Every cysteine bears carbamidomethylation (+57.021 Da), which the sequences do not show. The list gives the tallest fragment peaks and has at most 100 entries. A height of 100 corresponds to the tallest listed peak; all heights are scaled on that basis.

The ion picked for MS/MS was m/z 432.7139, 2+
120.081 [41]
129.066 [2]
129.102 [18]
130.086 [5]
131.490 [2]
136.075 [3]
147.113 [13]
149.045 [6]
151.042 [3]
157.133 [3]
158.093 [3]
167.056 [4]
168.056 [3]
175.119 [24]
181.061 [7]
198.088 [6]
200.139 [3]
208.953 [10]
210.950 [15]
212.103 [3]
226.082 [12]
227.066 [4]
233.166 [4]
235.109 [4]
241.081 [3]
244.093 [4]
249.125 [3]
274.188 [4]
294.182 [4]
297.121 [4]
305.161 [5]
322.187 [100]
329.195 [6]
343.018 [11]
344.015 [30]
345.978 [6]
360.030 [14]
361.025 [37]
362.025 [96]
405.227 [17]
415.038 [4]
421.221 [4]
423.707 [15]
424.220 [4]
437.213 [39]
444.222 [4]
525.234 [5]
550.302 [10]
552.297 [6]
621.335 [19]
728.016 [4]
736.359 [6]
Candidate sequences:
  QDALDFR 99%
Mods: none | Error: -0.6 ppm | Matched intensity: 44% | Backbone bonds with an ion: 6 of 6 | Source protein: Cyclin-dependent kinase 12 (LOC113492083, A0A7E5VA88) | Position in protein: 570-576 | Precursor neutral mass: 863.413 Da | Residues whose order the peaks leave open: none
What each peak is: F immonium (120.081) | y1-NH3 (158.093) | y1 (175.119) | b2-H2O (226.082) | b2-NH3 (227.066) | b2 (244.093) | b3-H2O (297.121) | y2-NH3 (305.161) | y2 (322.187) | prec-H2O 2+ (423.707) | y3 (437.213) | b5-H2O (525.234) | y4 (550.302) | y5 (621.335) | y6 (736.359)

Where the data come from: Organisms in this study: Spodoptera frugiperda and Trichoplusia ni. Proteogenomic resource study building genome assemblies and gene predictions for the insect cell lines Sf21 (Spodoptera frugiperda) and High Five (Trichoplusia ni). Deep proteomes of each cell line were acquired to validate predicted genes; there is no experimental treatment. Sample conditions: strain: High Five; material: cells; extract: tryptic peptides, high pH reversed-phase prefractionated; method: MaxQuant Andromeda peak list, HCD FTMS. Enzyme used for proteolysis: trypsin. Fragment peaks have been charge-reduced to 1+ wherever their charge could be determined.